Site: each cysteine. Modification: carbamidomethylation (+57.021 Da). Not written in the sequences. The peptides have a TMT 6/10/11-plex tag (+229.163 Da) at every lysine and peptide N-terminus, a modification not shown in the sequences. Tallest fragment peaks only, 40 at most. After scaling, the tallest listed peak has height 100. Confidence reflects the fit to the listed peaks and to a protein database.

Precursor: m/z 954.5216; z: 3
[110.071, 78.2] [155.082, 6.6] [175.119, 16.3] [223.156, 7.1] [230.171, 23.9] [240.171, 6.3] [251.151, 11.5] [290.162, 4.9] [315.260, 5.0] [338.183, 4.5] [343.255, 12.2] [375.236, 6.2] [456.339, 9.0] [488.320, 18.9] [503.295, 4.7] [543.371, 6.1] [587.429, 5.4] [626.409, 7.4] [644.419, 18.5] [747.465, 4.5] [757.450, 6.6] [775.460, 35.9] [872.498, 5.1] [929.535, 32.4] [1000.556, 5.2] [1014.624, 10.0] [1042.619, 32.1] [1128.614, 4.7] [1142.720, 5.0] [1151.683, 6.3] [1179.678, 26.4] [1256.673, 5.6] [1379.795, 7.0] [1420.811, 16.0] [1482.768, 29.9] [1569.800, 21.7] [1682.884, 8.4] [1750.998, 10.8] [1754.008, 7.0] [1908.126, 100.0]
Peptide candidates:
1. LISTMPGIHLSPEQQQQQLQSLR - 99%
Chemical formula: C121[13C]4H210N35[15N]O38S
Monoisotopic mass: 2860.5432 Da
Explained intensity: 72%
Backbone bonds with an ion: 16 of 22
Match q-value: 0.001
Species: Homo sapiens
Observed mass: 2860.543 Da
Assigned peaks: [(110.07, "imm H"), (775.46, "b5"), (929.54, "b7"), (1042.62, "b8"), (1482.77, "y12"), (1179.68, "b9"), (230.17, "cleaved tag"), (1569.80, "y13"), (644.42, "b4"), (175.12, "y1"), (343.26, "b1"), (251.15, "internal-IH"), (1014.62, "a8"), (456.34, "b2"), (1682.88, "y14"), (626.41, "b4-H2O"), (223.16, "internal-IH-CO"), (1379.80, "b11"), (155.08, "internal-PG"), (757.45, "b5-H2O"), (1151.68, "a9"), (375.24, "y3"), (543.37, "b3"), (1256.67, "y10"), (1000.56, "y8"), (315.26, "a1"), (503.30, "y4"), (1128.61, "y9"), (338.18, "internal-HLS"), (747.47, "a5")]

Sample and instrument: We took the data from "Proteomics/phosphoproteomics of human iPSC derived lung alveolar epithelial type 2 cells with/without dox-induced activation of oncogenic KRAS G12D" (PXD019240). Taxonomy: Homo sapiens. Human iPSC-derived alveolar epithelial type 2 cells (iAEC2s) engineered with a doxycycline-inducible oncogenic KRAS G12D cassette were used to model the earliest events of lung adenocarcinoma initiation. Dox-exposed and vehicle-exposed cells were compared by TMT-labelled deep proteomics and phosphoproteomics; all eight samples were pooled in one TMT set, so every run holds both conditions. Conditions of this sample: strain: iPSC line with NKX2-1 GFP and SFTPC tdTomato reporters; material: iPSC-derived alveolar epithelial type 2 cells; genotype: doxycycline-inducible KRAS G12D in AAVS1; extract: whole proteome; tmt mix: doxycycline vs vehicle. Proteins were subjected to digestion with trypsin. The spectra were recorded on Q Exactive HF-X. The peak lists were processed by MaxQuant, which moves fragments of known charge to their 1+ m/z.